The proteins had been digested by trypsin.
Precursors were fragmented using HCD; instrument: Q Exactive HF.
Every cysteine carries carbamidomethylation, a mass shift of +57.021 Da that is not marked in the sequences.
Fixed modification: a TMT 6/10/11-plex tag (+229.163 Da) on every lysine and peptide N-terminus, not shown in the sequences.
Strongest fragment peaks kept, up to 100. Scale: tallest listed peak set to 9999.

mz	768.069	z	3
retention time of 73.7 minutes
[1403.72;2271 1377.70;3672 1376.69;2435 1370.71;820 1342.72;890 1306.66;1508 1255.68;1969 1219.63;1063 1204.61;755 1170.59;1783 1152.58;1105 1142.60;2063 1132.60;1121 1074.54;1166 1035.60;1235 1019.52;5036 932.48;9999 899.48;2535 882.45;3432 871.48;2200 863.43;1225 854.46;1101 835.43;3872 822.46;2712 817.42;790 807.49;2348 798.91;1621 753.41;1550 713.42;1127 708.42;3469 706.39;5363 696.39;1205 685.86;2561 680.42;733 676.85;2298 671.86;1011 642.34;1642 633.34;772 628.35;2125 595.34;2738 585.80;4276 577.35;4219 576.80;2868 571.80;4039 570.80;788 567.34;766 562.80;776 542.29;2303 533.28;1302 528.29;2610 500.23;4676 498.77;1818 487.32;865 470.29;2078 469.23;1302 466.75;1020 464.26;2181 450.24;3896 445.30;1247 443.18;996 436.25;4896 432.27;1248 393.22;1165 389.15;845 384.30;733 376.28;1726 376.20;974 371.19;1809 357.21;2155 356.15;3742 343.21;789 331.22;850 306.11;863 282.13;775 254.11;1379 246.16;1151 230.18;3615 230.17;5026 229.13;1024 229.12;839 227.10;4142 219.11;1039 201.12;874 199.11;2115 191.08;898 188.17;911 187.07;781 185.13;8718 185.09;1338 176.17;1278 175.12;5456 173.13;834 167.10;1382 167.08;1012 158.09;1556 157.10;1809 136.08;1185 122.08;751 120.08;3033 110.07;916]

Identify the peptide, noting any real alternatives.
TRPEGEPSSLSPEELAFAR (very strong, 99%)

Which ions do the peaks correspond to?
y8+ (932.48), int(LA) (185.13), y1+ (175.12), y6+ (706.39), y9+ (1019.52), cleaved tag (230.17), b9++ (585.80), y5+ (577.35), int(PE) (227.10), b6++ (450.24), y7+ (835.43), int(PEE) (356.15), b6-NH3+ (882.45), imm F (120.08), b9-H2O++ (576.80), b11++ (685.86), b6+ (899.48), b8++ (542.29), b11-H2O++ (676.85), y13+ (1403.72), a6+ (871.48), y4+ (464.26), b4++ (357.21), int(PE-CO) (199.11), b2-NH3+ (470.29), a9+ (1142.60), b7++ (498.77), int(PS-CO) (157.10), b9+ (1170.59), b10++ (642.34), b13++ (798.91), y1-NH3+ (158.09), b5-NH3+ (753.41), y12+ (1306.66), int(PS) (185.09), b8-H2O++ (533.28), int(PEEL) (469.23), b14++ (863.43), b4-NH3+ (696.39), y3+ (393.22), y2+ (246.16), b4+ (713.42), y10+ (1132.60), b9-H2O+ (1152.58), y11+ (1219.63), int(AF) (219.11), y2-NH3+ (229.13), y8++ (466.75), int(PS-H2O) (167.08), int(SPEE) (443.18), y3-NH3+ (376.20), a11+ (1342.72), int(SL) (201.12), b2+ (487.32), int(SL-CO) (173.13), b11+ (1370.71), y7-H2O+ (817.42), int(EG) (187.07), b10-H2O++ (633.34), b3-NH3+ (567.34)

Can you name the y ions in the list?
y1, y2, y3, y4, y5, y6, y7, y8, y9, y10, y11, y12 and y13.

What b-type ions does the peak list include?
b2, b4, b6, b7, b8, b9, b10, b11, b13 and b14.

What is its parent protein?
DNA replication complex GINS protein SLD5 (GINS4, Q9BRT9), residues 113 to 131.